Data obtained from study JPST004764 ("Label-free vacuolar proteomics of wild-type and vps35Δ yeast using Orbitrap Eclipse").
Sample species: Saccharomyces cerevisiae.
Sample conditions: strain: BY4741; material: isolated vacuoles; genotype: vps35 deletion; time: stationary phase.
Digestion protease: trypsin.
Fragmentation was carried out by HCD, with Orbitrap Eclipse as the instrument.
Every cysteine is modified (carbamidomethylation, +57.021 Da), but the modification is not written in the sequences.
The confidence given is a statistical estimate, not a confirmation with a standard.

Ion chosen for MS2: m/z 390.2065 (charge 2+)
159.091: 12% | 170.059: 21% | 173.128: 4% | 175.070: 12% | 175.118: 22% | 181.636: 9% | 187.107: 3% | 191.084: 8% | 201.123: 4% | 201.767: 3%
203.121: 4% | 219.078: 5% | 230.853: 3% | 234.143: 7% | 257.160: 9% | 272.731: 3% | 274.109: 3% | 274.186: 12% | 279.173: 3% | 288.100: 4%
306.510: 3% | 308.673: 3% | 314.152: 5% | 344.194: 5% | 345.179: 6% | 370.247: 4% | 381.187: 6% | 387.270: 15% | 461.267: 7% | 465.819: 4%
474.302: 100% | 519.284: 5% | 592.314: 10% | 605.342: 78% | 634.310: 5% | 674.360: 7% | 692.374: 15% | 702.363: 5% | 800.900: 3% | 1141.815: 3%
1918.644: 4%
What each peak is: y1 +R = 175.118, y2 +V = 274.186, y3 +L = 387.270, y4 +S = 474.302, y5 +M = 605.342, y6 +S = 692.374, b2 +SS = 175.070, y2-NH3 = 257.160, y3-NH3 = 370.247, y6-H2O = 674.360, b3-H2O = 288.100, internal SL-CO = 173.128, internal SM-CO = 191.084, internal SL = 201.123, internal SM = 219.078
Candidate: SSMSLVR, probability 99%
Mods: none
Theoretical neutral mass: 778.4007 Da
Share of listed intensity explained: 67%
Bond coverage: 6 of 6
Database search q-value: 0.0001
From protein: Invertase 2 (SUC2, P00724)
Measured neutral mass: 778.398 Da
Order taken from the database: none